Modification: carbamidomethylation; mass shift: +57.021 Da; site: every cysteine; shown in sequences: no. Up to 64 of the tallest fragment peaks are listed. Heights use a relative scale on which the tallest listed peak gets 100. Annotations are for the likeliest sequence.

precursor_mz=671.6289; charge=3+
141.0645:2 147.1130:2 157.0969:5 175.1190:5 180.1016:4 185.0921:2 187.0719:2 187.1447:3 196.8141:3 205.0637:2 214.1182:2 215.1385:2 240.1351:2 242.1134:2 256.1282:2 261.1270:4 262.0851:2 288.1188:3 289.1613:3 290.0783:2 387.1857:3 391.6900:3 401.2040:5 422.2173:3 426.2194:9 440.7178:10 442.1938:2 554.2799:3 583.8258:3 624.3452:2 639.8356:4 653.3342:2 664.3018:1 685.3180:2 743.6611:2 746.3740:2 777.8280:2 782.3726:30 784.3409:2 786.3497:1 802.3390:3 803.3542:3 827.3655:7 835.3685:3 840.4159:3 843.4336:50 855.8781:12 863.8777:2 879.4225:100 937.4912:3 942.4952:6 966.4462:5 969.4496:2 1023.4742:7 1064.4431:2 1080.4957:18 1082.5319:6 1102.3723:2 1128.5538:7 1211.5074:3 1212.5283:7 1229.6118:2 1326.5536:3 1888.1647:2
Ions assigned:
157.0969	b2
175.1190	y1
185.0921	internal-PS
187.0719	internal-AD
205.0637	internal-GM(ox)
240.1351	b3-CH4SO
242.1134	internal-GPS
256.1282	internal-PSA
262.0851	internal-GM(ox)G
289.1613	y2
391.6900	y6²⁺
426.2194	y3
442.1938	internal-PSAAD
554.2799	y4
685.3180	y5
782.3726	y6
802.3390	b9
879.4225	y7
966.4462	y8
1023.4742	y9
1080.4957	y10
1326.5536	y12
Candidate: VGM(ox)GPSAADMGGSPPMQHNR
Posterior probability: 95%
Mods: oxidation on M3
Chemical formula: C80H129N27O28S3
Calculated monoisotopic mass: 2011.8662 Da
Intensity explained: 53%
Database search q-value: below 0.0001
Protein: Chitin biosynthesis protein CHS5 (SMACR_05204, A0A8S8ZQU9)
Location: 256-275
Observed mass: 2011.865 Da
Residues whose order the peaks leave open: V1-G2, M3-A8

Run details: The biological material was derived from Sordaria macrospora. Experimental condition: strain: R19027 (wild type); genotype: wild type; genome: PRJNA391581; material: mycelium; time: 7 days; medium: BMM liquid medium; method: trypsin digestion, pH 8. Protein cleavage by trypsin.